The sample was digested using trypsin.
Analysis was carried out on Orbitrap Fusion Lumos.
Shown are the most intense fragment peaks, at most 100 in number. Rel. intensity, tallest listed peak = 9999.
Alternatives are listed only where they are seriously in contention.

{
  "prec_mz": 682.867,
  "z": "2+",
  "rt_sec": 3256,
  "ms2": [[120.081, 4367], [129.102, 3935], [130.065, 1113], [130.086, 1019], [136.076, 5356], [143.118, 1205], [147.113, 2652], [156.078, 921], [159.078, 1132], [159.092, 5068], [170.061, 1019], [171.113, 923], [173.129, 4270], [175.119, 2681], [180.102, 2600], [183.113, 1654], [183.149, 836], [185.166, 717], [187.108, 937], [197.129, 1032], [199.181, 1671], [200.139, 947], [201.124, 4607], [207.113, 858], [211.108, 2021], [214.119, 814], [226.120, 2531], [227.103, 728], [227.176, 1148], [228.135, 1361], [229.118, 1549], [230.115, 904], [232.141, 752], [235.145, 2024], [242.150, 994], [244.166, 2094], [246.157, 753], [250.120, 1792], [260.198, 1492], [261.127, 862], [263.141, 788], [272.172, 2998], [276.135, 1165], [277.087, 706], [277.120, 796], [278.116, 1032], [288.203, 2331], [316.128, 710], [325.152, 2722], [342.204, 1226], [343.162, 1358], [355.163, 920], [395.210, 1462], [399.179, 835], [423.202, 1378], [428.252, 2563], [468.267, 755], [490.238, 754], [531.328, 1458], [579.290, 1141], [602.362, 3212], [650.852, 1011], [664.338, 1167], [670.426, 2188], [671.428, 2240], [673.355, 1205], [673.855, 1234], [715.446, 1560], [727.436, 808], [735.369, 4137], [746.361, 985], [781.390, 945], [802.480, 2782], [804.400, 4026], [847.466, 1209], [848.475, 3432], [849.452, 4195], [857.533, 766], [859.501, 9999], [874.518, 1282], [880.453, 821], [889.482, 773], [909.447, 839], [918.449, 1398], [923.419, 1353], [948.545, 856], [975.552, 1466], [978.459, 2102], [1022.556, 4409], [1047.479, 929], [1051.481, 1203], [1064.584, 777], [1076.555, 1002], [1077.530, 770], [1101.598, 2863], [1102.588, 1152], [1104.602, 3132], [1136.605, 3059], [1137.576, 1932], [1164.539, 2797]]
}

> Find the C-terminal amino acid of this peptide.
That is arginine (R).

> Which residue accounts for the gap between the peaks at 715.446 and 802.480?
Difference 87.034, in line with serine (S) (residue mass 87.032).

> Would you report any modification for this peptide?
None.

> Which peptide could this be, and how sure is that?
DINYGSLATVVGR
How sure: 0.99

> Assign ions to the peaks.
136.076 imm. Y
175.119 y1
201.124 a2
211.108 b2-H2O
229.118 b2
232.141 y2
325.152 b3-H2O
343.162 b3
531.328 y5
602.362 y6
673.855 parent-H2O++
715.446 y7
802.480 y8
859.501 y9
1022.556 y10
1136.605 y11